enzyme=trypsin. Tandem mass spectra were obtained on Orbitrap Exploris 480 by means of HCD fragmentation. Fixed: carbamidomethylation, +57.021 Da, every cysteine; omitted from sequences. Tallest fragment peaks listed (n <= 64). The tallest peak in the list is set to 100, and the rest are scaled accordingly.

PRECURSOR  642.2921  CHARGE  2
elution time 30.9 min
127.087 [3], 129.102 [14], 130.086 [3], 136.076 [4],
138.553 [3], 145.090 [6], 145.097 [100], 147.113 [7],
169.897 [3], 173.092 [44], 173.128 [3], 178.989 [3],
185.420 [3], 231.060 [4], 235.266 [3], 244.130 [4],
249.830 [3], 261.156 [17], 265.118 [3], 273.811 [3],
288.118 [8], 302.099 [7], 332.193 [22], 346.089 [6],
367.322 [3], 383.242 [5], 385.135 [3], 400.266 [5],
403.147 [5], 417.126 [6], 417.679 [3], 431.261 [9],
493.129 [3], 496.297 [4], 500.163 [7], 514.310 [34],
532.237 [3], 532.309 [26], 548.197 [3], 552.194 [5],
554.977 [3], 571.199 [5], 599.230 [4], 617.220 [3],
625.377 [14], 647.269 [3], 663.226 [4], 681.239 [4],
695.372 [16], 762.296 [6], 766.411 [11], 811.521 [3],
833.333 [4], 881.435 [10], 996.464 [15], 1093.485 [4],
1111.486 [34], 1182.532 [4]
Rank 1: TADDDAYTVANK
Estimated probability: 0.99
Modified residues: none
Formula: C53H82N14O23
Theoretical neutral mass: 1282.5677 Da
Precursor error: +1.5 ppm
Share of listed intensity explained: 73%
Precursor neutral mass: 1282.570 Da
Order taken from the database: none
Annotated peaks:
129.102  y1-18
130.086  y1-17
136.076  imm. Y
145.097  a2
147.113  y1
173.092  b2
231.060  int DD
244.130  y2-17
261.156  y2
265.118  int YT
288.118  b3
302.099  int ADD
332.193  y3
346.089  int DDD
385.135  b4-18
403.147  b4
417.126  int ADDD
431.261  y4
500.163  b5-18
532.309  y5
571.199  b6-18
695.372  y6
766.411  y7
881.435  y8
996.464  y9
1093.485  y10-18
1111.486  y10
1182.532  y11